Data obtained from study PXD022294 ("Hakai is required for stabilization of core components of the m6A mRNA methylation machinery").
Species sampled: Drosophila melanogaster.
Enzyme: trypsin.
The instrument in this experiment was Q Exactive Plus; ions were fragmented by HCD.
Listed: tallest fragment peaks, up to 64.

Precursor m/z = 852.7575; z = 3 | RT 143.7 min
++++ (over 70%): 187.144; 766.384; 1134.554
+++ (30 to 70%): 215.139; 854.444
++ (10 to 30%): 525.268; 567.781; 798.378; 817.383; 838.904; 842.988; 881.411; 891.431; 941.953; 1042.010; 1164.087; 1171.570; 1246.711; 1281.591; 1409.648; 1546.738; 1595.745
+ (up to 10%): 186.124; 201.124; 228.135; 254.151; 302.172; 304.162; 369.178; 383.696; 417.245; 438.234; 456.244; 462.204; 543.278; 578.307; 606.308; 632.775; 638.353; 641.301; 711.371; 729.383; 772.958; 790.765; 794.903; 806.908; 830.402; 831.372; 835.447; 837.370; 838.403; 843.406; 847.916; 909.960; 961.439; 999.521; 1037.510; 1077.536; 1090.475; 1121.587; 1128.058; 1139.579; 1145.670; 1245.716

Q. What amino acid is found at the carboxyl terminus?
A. Arginine (R).

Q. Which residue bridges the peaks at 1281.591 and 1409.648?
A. The two peaks differ by 128.057; this matches glutamine (Q), residue mass 128.059.

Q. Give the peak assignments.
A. a2 at 187.144 | IS internal at 201.124 | b2 at 215.139 | VQ internal at 228.135 | PGV internal at 254.151 | b3 at 302.172 | y2 at 304.162 | PGVD internal at 369.178 | y6²⁺ at 383.696 | y3 at 417.245 | b5-H2O at 456.244 | SVQM[Oxidation] internal at 462.204 | b6-H2O at 543.278 | y10²⁺ at 567.781 | y11²⁺ at 641.301 | y6 at 766.384 | y14²⁺ at 798.378 | y15-H2O²⁺ at 838.904 | y15²⁺ at 847.916 | y7 at 881.411 | y16²⁺ at 891.431 | y17-CH4SO²⁺ at 909.960 | y17²⁺ at 941.953 | y9 at 1037.510 | y19²⁺ at 1042.010 | y20²⁺ at 1077.536 | y21²⁺ at 1128.058 | y10 at 1134.554 | y22²⁺ at 1171.570 | y11 at 1281.591 | y12 at 1409.648 | y14 at 1595.745

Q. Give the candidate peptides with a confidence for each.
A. TISTASLTSVSVQM[Oxidation]PGVDPHDIER 99%

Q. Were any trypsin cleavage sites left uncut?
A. The peptide contains none.